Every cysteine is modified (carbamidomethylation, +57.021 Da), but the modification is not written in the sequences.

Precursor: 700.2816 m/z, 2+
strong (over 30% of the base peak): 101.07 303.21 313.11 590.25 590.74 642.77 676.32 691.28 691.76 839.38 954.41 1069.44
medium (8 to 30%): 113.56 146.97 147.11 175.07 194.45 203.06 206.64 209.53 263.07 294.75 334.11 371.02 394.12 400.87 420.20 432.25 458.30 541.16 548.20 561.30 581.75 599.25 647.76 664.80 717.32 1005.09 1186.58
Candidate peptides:
1. N(+0.98)SQDDYDEERK (0.99)
Mods: deamidation on N1; Molecular formula: C55H82N16O27; Calculated monoisotopic mass: 1398.5535 Da; Explained intensity: 75%; From protein: Signal recognition particle subunit SRP72 (SRP72, O76094); Residues: 138-148; Organism: Homo sapiens
Assigned peaks: 101.07 -> Q immonium; 147.11 -> y1; 175.07 -> a2; 203.06 -> b2; 303.21 -> y2; 313.11 -> b3-H2O; 394.12 -> internal-DDY; 420.20 -> y6(2+); 432.25 -> y3; 561.30 -> y4; 590.25 -> y9-H2O(2+); 590.74 -> y9-NH3(2+); 599.25 -> y9(2+); 642.77 -> y10(2+); 676.32 -> y5; 691.28 -> p-H2O(2+); 691.76 -> p-NH3(2+); 839.38 -> y6; 954.41 -> y7; 1069.44 -> y8

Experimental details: Sample organism: Homo sapiens. Conditions of this sample: material: colorectal tissue, microdissected cells (FFPE); clinical group: adenoma. Digestion protease: trypsin. Fragmentation method: HCD.